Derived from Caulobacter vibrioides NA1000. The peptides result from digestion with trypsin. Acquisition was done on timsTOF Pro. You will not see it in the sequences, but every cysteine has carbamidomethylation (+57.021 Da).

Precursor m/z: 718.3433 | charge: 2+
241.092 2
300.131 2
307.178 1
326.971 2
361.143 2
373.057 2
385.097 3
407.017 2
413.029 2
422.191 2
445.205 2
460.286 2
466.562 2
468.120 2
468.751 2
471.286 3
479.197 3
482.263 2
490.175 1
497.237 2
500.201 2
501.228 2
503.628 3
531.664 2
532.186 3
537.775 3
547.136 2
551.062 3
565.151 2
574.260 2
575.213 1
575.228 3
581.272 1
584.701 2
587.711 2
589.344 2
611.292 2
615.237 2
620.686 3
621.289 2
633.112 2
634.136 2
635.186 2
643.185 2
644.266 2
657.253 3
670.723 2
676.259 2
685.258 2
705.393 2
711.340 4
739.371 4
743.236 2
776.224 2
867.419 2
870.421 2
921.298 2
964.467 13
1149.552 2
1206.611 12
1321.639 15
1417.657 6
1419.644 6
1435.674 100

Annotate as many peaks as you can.
574.26 b12^2+, 611.29 y5, 739.37 y6, 867.42 y7, 964.47 y8, 1206.61 y11, 1321.64 y12, 1435.67 precursor

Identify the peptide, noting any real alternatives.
{"GGN(+0.98)GGKPQQHNANR": "very strong, 98%"}

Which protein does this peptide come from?
DUF4167 domain-containing protein (CCNA_00920, A0A0H3C6N5), residues 17 to 30.

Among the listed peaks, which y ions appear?
y5, y6, y7, y8, y11 and y12.